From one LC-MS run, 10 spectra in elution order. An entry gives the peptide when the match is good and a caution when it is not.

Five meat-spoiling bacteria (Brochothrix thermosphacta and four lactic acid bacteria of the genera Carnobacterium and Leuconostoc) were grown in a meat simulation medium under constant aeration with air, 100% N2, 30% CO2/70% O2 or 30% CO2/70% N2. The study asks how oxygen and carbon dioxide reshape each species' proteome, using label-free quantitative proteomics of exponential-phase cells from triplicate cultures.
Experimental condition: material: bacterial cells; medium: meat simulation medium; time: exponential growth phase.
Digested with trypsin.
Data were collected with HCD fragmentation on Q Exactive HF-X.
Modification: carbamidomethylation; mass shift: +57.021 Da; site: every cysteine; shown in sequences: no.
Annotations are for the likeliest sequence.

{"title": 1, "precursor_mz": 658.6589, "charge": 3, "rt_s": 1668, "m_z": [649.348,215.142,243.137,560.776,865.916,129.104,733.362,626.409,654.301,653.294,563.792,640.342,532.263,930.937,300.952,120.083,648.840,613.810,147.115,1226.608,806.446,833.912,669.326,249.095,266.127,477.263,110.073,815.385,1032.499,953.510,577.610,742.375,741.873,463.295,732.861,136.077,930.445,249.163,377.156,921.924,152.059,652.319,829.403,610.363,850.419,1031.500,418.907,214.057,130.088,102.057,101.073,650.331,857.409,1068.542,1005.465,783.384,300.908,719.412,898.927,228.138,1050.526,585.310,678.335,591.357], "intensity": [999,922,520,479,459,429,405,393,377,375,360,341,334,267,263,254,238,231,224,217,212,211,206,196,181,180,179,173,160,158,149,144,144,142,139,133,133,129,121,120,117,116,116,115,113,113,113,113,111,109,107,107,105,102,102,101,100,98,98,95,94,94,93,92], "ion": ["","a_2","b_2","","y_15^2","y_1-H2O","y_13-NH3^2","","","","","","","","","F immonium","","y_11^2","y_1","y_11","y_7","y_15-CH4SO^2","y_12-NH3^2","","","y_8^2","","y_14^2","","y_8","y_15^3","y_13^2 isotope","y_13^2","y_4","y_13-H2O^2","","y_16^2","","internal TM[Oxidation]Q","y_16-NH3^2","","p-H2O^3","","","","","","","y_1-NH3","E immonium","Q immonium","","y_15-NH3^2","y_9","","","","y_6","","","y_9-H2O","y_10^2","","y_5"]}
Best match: IETM[Oxidation]QQGTDFSQQSTKK selected as M+1
ID confidence: 0.99
Calculated mass: 1971.9208 Da | Cleavages seen: 13 of 16 | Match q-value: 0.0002 | Observed mass: 1972.955 Da (M+1 peak)

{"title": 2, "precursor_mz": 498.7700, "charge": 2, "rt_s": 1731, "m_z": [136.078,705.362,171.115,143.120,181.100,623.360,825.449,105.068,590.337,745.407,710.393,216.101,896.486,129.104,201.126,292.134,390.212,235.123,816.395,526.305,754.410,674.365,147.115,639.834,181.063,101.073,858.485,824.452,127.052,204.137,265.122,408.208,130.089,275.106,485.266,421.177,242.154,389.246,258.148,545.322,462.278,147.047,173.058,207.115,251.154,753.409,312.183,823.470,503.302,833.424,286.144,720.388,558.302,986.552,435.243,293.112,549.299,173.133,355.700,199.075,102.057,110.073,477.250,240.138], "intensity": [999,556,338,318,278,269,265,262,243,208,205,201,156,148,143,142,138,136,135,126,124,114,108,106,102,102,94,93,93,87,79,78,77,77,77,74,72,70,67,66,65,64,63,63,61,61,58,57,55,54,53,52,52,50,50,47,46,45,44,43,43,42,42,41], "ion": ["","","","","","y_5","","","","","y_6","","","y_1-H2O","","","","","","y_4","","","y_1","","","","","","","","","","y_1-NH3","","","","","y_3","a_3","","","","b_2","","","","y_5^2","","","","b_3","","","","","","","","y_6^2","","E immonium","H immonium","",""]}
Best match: GDISPHIEK selected as M+1
ID confidence: 0.90
Calculated mass: 994.5084 Da | Cleavages seen: 6 of 8 | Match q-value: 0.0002 | Observed mass: 995.525 Da (M+1 peak)

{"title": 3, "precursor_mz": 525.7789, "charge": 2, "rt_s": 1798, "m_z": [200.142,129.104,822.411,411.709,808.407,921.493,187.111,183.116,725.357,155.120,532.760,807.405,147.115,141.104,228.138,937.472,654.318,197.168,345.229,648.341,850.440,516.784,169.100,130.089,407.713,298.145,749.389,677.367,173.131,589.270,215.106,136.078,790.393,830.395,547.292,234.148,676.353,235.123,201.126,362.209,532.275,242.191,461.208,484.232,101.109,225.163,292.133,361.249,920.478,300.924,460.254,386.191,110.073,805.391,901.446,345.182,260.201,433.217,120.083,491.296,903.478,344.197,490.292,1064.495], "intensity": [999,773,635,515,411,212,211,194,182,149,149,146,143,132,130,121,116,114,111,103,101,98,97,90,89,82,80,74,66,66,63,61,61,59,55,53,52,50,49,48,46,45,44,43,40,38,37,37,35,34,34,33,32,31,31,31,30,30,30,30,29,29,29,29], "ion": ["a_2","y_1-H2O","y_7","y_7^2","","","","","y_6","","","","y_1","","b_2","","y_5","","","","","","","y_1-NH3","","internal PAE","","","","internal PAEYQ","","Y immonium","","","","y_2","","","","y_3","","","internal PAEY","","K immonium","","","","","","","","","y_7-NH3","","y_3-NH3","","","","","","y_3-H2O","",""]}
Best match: NLPAEYQSK selected as M+1
ID confidence: 0.99
Calculated mass: 1048.5189 Da | Cleavages seen: 6 of 8 | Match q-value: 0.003 | Species: Carnobacterium divergens | Observed mass: 1049.543 Da (M+1 peak)

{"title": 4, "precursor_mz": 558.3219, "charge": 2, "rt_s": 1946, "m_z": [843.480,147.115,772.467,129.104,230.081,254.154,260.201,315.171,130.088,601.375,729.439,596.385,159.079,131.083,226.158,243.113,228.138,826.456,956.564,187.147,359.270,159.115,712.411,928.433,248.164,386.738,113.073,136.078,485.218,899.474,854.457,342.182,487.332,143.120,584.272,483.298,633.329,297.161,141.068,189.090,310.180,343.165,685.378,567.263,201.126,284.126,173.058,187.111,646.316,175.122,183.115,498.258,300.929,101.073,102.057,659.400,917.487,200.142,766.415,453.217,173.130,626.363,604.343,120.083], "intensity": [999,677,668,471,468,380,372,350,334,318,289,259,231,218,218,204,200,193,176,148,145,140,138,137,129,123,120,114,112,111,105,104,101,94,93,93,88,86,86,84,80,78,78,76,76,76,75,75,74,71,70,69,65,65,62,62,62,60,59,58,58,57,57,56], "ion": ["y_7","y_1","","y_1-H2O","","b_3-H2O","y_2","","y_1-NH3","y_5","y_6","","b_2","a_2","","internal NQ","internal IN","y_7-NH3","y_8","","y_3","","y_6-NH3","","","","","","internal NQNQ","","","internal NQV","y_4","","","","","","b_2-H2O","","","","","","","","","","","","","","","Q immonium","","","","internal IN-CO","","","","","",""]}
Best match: GTINQNQVLK selected as M+1
ID confidence: 0.99
Calculated mass: 1113.6142 Da | Cleavages seen: 8 of 9 | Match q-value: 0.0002 | Observed mass: 1114.629 Da (M+1 peak)

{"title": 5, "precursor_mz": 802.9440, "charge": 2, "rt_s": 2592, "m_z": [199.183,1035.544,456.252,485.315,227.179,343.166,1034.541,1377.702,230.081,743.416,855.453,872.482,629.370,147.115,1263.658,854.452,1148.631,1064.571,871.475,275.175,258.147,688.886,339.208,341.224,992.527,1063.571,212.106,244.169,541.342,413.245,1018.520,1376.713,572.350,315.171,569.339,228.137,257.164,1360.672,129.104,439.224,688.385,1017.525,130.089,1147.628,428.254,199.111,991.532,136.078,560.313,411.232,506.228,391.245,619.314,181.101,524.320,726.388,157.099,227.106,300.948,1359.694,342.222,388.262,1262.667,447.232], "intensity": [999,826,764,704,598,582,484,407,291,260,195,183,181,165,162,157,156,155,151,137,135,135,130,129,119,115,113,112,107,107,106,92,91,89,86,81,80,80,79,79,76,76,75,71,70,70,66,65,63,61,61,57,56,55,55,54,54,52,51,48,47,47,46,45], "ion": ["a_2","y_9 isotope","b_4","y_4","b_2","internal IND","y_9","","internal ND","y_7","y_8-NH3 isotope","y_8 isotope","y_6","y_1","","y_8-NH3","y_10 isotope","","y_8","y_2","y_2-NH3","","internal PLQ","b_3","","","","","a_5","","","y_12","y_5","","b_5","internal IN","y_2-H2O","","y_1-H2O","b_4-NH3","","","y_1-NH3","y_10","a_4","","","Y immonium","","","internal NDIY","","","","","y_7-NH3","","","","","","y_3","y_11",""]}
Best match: IINDIYQNGSPLQK selected as M+2
ID confidence: 0.99
Calculated mass: 1601.8413 Da | Cleavages seen: 12 of 13 | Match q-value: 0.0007 | Species: Carnobacterium divergens | Observed mass: 1603.873 Da (M+2 peak)

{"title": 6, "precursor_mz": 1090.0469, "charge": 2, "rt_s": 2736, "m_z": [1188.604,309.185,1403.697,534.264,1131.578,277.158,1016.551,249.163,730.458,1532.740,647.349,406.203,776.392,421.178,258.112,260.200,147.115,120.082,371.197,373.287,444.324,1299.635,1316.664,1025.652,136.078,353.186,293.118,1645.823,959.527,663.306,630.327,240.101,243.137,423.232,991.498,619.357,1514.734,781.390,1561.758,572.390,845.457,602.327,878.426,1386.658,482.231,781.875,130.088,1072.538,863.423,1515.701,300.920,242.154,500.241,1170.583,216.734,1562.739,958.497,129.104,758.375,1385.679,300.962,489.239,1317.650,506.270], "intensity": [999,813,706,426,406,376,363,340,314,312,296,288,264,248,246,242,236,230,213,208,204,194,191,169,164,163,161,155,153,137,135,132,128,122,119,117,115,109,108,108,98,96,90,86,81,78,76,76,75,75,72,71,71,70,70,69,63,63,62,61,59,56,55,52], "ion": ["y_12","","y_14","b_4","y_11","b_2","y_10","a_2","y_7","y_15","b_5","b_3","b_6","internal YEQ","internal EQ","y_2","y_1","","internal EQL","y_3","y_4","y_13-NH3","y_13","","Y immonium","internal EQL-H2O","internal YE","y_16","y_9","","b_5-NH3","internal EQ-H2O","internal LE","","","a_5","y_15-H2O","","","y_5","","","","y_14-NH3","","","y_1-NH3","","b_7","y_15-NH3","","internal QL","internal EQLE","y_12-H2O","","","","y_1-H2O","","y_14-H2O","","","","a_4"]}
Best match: LYEQLESQGN[Deamidated]GNDGTQALIK
ID confidence: 0.99
Calculated mass: 2178.0441 Da | Cleavages seen: 16 of 19 | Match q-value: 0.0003 | Species: Carnobacterium divergens | Observed mass: 2178.079 Da

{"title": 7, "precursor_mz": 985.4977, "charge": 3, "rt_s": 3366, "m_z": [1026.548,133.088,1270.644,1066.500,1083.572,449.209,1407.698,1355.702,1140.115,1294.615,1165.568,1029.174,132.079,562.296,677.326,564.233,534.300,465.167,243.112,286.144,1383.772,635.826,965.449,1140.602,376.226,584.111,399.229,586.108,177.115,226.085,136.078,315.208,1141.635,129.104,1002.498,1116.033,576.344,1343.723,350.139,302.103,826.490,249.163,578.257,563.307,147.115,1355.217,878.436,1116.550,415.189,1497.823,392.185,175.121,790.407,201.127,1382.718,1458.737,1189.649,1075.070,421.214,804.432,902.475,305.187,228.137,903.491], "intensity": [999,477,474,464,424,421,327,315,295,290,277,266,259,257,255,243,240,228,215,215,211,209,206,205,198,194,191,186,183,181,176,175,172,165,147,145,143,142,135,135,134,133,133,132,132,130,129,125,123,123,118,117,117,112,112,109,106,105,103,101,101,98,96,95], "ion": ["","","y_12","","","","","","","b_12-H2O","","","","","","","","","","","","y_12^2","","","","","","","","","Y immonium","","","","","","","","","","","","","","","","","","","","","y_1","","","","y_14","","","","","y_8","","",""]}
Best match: DKLADTYSFDGVAISTPGDVDEEAGLIR
ID confidence: 0.60
Could also be: another sequence or form (0.40)
Observed mass: 2953.471 Da

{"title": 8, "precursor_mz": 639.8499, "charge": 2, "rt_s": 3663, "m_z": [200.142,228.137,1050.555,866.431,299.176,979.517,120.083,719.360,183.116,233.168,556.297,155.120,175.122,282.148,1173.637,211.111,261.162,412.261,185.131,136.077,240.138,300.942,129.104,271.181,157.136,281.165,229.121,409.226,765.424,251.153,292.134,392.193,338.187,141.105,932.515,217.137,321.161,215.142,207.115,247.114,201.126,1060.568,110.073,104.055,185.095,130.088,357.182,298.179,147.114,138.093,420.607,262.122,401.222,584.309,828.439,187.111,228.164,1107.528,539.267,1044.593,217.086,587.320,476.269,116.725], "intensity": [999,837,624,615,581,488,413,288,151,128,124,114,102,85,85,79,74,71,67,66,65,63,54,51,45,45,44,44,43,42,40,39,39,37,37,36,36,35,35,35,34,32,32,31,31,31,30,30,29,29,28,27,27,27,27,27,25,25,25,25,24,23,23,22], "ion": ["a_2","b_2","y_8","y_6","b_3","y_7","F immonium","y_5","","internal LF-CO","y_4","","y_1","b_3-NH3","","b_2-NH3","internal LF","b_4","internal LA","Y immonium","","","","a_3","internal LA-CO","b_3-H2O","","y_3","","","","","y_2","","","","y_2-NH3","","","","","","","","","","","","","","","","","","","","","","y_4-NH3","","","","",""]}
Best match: NLALFYFAYR selected as M+1
ID confidence: 0.99
Calculated mass: 1276.6604 Da | Cleavages seen: 8 of 9 | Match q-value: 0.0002 | Observed mass: 1277.685 Da (M+1 peak)

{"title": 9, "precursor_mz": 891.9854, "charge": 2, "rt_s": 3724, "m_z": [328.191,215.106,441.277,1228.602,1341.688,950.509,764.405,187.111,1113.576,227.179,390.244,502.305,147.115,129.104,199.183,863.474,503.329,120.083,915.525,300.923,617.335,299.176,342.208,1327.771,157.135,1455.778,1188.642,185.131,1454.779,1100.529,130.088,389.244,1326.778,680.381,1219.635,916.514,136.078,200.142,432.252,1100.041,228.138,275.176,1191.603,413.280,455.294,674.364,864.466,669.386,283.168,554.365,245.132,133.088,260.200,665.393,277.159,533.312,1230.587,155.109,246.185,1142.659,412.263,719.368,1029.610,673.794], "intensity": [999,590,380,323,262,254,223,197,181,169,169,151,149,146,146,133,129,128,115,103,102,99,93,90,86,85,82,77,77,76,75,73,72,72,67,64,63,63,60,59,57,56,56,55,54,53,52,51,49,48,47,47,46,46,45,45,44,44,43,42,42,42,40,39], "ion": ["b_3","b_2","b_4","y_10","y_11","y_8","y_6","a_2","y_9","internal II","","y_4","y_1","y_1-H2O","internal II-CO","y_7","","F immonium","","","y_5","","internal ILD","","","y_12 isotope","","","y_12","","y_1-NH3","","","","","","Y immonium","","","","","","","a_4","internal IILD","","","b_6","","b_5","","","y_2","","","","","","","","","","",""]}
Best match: DVIILDYSVFDNQIK selected as M+1
ID confidence: 0.99
Calculated mass: 1780.9247 Da | Cleavages seen: 12 of 14 | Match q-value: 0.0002 | Species: Carnobacterium divergens | Observed mass: 1781.956 Da (M+1 peak)

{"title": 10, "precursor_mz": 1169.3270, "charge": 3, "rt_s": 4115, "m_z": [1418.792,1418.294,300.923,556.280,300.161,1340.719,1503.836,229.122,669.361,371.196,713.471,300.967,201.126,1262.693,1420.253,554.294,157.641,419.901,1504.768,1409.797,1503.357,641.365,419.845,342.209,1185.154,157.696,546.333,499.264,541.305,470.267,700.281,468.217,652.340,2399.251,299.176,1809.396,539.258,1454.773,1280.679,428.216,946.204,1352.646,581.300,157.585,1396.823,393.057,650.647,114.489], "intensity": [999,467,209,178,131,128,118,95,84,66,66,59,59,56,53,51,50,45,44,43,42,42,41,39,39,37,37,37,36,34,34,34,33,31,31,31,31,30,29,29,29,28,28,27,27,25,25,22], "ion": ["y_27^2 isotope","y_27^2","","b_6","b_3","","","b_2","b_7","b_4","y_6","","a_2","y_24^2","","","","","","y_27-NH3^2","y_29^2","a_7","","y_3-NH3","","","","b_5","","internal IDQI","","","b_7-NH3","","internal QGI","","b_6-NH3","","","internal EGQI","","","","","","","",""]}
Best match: DLAAQGIPTLGVVGVVGSTEEGQIDRIDQIIALR selected as M+2
ID confidence: 0.60
Could also be: another sequence or form (0.40)
Observed mass: 3504.959 Da (M+2 peak)